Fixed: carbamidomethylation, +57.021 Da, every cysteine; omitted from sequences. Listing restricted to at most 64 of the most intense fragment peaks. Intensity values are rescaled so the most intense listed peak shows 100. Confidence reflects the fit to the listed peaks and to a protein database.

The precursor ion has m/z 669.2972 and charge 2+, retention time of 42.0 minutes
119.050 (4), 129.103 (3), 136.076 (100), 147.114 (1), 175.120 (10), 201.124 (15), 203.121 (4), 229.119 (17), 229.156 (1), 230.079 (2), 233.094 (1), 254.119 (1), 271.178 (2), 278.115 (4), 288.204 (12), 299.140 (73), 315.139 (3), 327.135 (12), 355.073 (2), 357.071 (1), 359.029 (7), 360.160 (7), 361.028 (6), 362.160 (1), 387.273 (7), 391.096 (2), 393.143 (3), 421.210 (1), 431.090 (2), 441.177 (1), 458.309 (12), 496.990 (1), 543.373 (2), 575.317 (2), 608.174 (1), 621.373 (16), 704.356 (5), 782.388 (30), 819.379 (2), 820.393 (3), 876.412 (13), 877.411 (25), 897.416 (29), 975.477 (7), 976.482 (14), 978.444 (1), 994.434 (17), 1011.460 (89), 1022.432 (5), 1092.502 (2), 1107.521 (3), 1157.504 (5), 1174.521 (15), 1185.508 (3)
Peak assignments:
175.12	y1 +R
288.20	y2 +L
387.27	y3 +V
458.31	y4 +A
621.37	y5 +Y
1011.46	y8 +N[Deamidated]DC
1174.52	y9 +Y
327.14	b2 +YY
271.18	y2-17
994.43	y8-17
1157.50	y9-17
299.14	a2
391.10	int(N[Deamidated]DC)
136.08	immonium Y
Sequences that fit:
1) YYN[Deamidated]DCYAVLR (confidence 99%)
Mods: deamidation on N3; Monoisotopic mass: 1336.5758 Da; Precursor error: +3.0 ppm; Explained intensity: 61%; From protein: PRKCA-binding protein (PICK1, Q9NRD5); Location: 344-353; Precursor neutral mass: 1336.580 Da; Residues whose order the peaks leave open: N3-C5

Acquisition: Sample: Homo sapiens. The protease here was trypsin. Fragmentation method: HCD.